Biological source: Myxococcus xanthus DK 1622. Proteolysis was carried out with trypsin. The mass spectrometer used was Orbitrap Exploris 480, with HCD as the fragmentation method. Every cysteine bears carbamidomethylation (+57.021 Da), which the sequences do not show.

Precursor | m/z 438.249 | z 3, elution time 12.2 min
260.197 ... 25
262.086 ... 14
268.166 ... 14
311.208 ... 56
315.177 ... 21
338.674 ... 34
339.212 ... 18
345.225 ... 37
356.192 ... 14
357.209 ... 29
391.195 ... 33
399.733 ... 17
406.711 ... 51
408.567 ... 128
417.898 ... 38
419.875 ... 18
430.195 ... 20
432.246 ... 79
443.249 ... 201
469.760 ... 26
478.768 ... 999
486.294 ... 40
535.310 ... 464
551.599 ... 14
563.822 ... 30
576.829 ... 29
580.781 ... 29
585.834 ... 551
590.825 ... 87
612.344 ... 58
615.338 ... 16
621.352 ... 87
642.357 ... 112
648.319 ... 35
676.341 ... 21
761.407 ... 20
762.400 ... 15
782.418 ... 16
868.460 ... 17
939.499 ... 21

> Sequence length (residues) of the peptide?
A total of 13 residues.

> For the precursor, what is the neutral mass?
It comes to 1311.725 Da, via (m/z − 1.00728) × 3.

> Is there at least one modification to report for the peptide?
None to report.

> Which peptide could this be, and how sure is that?
AATLASRPAEAVR
Confidence: confident

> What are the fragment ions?
y9++ (478.77) | y11++ (585.83) | y10++ (535.31) | y8++ (443.25) | y6 (642.36) | y12++ (621.35) | precursor-H2O+++ (432.25) | y12-H2O++ (612.34) | y3 (345.23) | y11-H2O++ (576.83) | b4 (357.21) | y9-H2O++ (469.76) | int(ASR) (315.18) | y9-NH3 (939.50) | y7++ (399.73) | y8-NH3 (868.46)

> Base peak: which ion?
That's y9++ at m/z 478.768, in other words the last 9 residues (ASRPAEAVR), charge 2+.

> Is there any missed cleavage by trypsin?
Count: 0.

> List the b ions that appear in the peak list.
b4.